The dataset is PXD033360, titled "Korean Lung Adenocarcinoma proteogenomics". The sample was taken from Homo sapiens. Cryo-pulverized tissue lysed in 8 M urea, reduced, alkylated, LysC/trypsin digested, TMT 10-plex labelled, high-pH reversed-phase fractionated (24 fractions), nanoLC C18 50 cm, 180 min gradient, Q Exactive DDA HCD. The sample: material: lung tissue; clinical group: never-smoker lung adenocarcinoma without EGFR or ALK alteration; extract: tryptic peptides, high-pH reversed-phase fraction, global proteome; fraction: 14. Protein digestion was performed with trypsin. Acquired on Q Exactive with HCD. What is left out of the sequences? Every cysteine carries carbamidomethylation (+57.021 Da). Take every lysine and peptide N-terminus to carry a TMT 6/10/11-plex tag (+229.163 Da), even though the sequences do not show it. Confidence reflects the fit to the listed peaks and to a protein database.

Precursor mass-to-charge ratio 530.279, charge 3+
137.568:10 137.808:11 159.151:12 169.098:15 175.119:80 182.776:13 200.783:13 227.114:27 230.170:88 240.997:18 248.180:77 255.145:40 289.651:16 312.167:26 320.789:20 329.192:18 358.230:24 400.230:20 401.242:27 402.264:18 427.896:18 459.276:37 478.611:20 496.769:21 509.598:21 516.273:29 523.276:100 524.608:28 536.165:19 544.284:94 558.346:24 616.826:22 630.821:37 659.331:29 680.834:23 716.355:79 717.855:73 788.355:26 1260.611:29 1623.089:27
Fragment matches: 523.276: b7^2 | 544.284: y6 | 230.170: intact tag | 175.119: y1 | 255.145: y2-NH3 | 459.276: b2 | 630.821: b10^2 | 659.331: b11^2 | 524.608: parent-NH3^3 | 401.242: b5^2 | 788.355: y8 | 312.167: y3-NH3 | 558.346: b3 | 358.230: b1 | 400.230: y4 | 329.192: y3
Candidates, best first: {"QTVSREDGSAGPR": "99%"}
Elemental formula: C61[13C]4H110N21[15N]O24
Cleavages seen: 9 of 12
From protein: Z-DNA-binding protein 1 (ZBP1, Q9H171)
Location: 217-229